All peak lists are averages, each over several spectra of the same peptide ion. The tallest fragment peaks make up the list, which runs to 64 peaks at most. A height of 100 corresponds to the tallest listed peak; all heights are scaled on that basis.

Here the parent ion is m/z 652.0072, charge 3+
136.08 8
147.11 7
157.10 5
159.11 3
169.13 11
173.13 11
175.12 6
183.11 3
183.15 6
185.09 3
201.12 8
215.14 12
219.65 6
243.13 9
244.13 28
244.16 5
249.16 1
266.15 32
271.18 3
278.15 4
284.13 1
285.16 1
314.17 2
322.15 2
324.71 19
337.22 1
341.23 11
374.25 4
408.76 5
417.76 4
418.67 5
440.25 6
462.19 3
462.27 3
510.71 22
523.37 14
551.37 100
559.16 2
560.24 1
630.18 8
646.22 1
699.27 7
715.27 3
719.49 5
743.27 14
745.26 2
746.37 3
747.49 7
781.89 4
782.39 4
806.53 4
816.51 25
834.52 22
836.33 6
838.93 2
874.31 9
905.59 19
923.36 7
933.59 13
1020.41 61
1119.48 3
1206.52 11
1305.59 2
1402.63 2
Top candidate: RALPLPVSVPSH[+15.9949]C[+119.0041]ALMK (prob. 0.60) / RALPLPVSVP[+15.9949]SHC[+119.0041]ALMK (prob. 0.35)
Protein's organism: Escherichia coli
Fragment ions, taking the likeliest candidate: 147.11 = y1, 219.65 = b4^2+, 278.15 = y2, 324.71 = b6^2+, 341.23 = b3, 374.25 = b7^2+, 408.76 = b8-18^2+, 417.76 = b8^2+, 462.27 = y4, 523.37 = a5, 551.37 = b5, 719.49 = a7, 747.49 = b7, 782.39 = b14^2+, 806.53 = a8, 816.51 = b8-18, 834.52 = b8, 838.93 = b15^2+, 905.59 = a9, 933.59 = b9

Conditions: The sample was taken from Escherichia coli. The peptide ions were fragmented by HCD.